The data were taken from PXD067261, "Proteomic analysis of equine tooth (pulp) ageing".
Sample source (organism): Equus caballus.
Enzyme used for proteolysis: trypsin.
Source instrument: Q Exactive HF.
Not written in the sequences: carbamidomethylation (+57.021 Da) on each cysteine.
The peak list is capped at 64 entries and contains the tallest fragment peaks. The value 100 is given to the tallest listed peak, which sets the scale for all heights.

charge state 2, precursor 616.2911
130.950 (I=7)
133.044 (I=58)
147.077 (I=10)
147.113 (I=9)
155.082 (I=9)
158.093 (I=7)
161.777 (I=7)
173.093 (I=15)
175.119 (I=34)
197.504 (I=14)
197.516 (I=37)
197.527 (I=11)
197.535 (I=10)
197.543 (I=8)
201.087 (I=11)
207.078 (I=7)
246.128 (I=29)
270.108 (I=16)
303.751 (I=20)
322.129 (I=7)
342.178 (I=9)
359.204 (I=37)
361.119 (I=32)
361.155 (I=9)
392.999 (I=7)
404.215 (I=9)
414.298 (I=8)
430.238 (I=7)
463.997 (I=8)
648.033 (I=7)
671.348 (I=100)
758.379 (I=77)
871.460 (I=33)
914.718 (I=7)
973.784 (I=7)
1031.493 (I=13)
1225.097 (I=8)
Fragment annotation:
175.119  y1+
359.204  y3+
671.348  y6+
758.379  y7+
871.460  y8+
1031.493  y9+
201.087  b2+
361.119  b3+
158.093  y1-NH3+
342.178  y3-NH3+
173.093  a2+
361.155  int(CLS)
133.044  imm. C(cam)
Matches: {"AECLSPSQPSR": "99%"}
Mass error: +1.1 ppm
Bond coverage: 6 of 10